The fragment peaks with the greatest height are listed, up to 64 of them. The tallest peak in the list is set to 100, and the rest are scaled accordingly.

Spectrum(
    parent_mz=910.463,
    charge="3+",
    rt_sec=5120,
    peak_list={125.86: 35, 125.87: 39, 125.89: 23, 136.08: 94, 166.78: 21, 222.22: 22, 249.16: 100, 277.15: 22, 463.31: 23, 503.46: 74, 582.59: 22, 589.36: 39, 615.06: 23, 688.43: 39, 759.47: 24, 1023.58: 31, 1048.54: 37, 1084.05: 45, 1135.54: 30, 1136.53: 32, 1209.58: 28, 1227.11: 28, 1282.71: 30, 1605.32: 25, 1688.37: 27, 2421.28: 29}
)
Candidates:
1. YLTWASRQEPSQGTTTYAVTSILR - 0.90
Elemental formula: C121H189N33O39 | Monoisotopic mass: 2728.3820 Da | Bond coverage: 7 of 23 | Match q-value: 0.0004
Ion assignments: 589.36 = y5, 688.43 = y6, 759.47 = y7, 1023.58 = y9, 1282.71 = y12, 1227.11 = y22++, 277.15 = b2, 1135.54 = b9, 249.16 = a2, 136.08 = Imm-Y

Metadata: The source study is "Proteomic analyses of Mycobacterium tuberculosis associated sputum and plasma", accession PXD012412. Species in the dataset: Mycobacterium tuberculosis and Homo sapiens. Recorded for this sample: extract: FASP tryptic digest. Digestion protease: trypsin. Tandem mass spectra were obtained on Q Exactive by means of HCD fragmentation.